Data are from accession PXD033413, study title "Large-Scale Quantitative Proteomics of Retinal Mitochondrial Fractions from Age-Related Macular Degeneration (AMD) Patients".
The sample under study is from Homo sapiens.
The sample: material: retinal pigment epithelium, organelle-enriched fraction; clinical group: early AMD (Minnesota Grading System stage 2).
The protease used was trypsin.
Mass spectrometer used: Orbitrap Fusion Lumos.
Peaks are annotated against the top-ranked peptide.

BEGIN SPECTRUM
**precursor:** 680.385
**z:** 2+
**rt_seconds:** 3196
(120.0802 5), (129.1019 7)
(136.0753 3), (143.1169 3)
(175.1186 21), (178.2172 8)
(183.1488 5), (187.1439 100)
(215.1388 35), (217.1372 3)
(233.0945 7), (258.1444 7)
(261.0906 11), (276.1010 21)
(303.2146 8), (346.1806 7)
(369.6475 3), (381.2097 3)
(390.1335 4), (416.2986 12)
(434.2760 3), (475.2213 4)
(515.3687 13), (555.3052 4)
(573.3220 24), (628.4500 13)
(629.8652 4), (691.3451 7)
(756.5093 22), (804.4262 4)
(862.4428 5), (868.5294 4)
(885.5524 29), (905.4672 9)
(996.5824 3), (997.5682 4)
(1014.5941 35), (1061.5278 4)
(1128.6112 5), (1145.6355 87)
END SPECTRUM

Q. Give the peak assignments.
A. 175.1186 (y1) | 187.1439 (a2) | 215.1388 (b2) | 233.0945 (int ME-28) | 261.0906 (int ME) | 303.2146 (y2) | 346.1806 (b3) | 390.1335 (int MEE) | 416.2986 (y3) | 434.2760 (y7-18^2) | 475.2213 (b4) | 515.3687 (y4) | 573.3220 (y9^2) | 628.4500 (y5) | 629.8652 (y10^2) | 756.5093 (y6) | 868.5294 (y7-17) | 885.5524 (y7) | 996.5824 (y8-18) | 997.5682 (y8-17) | 1014.5941 (y8) | 1128.6112 (y9-17) | 1145.6355 (y9)

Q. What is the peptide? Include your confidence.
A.
- TIMEEQLVLKR [near certain]

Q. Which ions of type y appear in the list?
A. y1, y2, y3, y4, y5, y6, y7, y8, y9 and y10.

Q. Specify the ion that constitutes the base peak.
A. m/z: 187.1439 | Ion: a2 | Description: the first 2 residues (TI), charge 1+, minus CO

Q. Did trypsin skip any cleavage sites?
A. Uncut after K10; total 1.